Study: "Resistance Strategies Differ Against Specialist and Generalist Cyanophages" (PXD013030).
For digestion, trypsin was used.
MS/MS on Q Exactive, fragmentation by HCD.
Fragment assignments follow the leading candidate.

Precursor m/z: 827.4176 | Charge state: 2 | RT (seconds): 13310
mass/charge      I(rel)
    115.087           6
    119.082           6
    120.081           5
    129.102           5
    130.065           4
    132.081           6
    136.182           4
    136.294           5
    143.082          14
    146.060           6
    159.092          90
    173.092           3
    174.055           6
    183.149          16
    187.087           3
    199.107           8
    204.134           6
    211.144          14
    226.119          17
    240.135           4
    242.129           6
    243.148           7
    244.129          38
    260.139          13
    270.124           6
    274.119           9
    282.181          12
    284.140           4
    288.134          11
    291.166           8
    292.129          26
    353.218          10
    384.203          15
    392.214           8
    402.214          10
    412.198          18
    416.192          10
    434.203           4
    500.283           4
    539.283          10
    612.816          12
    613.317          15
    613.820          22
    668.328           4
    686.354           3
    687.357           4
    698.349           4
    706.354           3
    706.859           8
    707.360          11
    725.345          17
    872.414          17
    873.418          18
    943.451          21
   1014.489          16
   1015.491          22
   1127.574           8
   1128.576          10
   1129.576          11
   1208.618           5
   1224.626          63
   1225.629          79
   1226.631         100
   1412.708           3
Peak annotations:
y2 +GK	204.134
y3 +S	291.166
y4 +T	392.214
y5 +F	539.283
y6 +E	668.328
y7 +G	725.345
y8 +F	872.414
y9 +A	943.451
y10 +A	1014.489
y11 +L	1127.574
y12 +P	1224.626
y12 2+	612.816
b2 +AA	143.082
b3 +T	244.129
y1-H2O	129.102
b3-H2O	226.119
b4-H2O	412.198
a2	115.087
internal-AT	173.092
internal-PL-CO	183.149
internal-PL	211.144
internal-TW-CO	260.139
internal-TW-H2O	270.124
internal-PLA	282.181
internal-WP	284.140
internal-TW	288.134
internal-PLAA	353.218
internal-PLAAF	500.283
imm(F)	120.081
imm(W)	159.092
y12 2+ M+1	613.317
y12 2+ M+2	613.820
y8 M+1	873.418
y11 M+1	1128.576
y11 M+2	1129.576
y12 M+1	1225.629
y12 M+2	1226.631
Best match: AATWPLAAFGEFTSGK (prob. 99%)
Modifications: none | Elemental formula: C78H112N18O22 | Precursor mass error: +0.5 ppm | Explained intensity: 78% | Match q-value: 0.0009 | Specificity: one end was not made by the enzyme | Order not fixed by the main ion series: G15-K16